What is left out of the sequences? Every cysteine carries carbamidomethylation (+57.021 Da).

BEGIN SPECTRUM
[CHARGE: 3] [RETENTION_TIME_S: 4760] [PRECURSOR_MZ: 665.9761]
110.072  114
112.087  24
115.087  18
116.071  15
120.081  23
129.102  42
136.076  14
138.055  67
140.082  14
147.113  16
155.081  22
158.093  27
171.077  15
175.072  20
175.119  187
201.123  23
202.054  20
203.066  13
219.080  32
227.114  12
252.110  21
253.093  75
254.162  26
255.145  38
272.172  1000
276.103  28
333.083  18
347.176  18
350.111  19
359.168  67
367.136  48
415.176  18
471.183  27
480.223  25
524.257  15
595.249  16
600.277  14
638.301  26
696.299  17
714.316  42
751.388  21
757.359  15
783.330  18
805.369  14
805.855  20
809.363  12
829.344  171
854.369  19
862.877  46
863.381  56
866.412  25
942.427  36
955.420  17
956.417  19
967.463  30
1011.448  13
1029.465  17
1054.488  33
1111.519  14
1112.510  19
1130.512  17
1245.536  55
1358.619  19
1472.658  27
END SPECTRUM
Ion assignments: 175.119 (y1), 272.172 (y2), 524.257 (y4), 638.301 (y5), 751.388 (y6), 866.412 (y7), 967.463 (y8), 1054.488 (y9), 203.066 (b2), 359.168 (b3), 600.277 (b6), 714.316 (b7), 829.344 (b8), 415.176 (b8^2), 942.427 (b9), 1029.465 (b10), 1130.512 (b11), 1245.536 (b12), 1358.619 (b13), 1472.658 (b14), 805.369 (b15^2), 862.877 (b16^2), 158.093 (y1-NH3), 254.162 (y2-H2O), 255.145 (y2-NH3), 1011.448 (b10-H2O), 854.369 (b16-NH3^2), 175.072 (a2), 155.081 (PG internal), 201.123 (LS internal), 252.110 (NH internal), 253.093 (HD internal), 367.136 (NHD internal), 471.183 (PGSND internal), 480.223 (DLNH internal), 110.072 (imm(H)), 112.087 (imm(R-NH3)), 863.381 (b16^2 isotope)
Best match: DSRPGSNDLSTDLNHDPR
ID confidence: confident
Chemical formula: C79H126N28O33 | Calculated monoisotopic mass: 1994.9042 Da | Explained intensity: 82% | Bond coverage: 14 of 17 | Protein: Aspartate carbamoyltransferase (pyrB_1, A0ABR4RD14) | Position in protein: 374-391

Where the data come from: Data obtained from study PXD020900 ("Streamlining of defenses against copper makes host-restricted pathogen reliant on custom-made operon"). The sample was sourced from Bordetella bronchiseptica. The study examines how Bordetella species cope with copper excess. Bacteria grown in Stainer-Scholte medium with or without 2 mM CuSO4 were analysed by shotgun proteomics of soluble and insoluble fractions to find copper-induced proteins. Experimental condition: material: cells; medium: Stainer-Scholte medium. Cleavage enzyme: trypsin. Mass spectrometer: Q Exactive.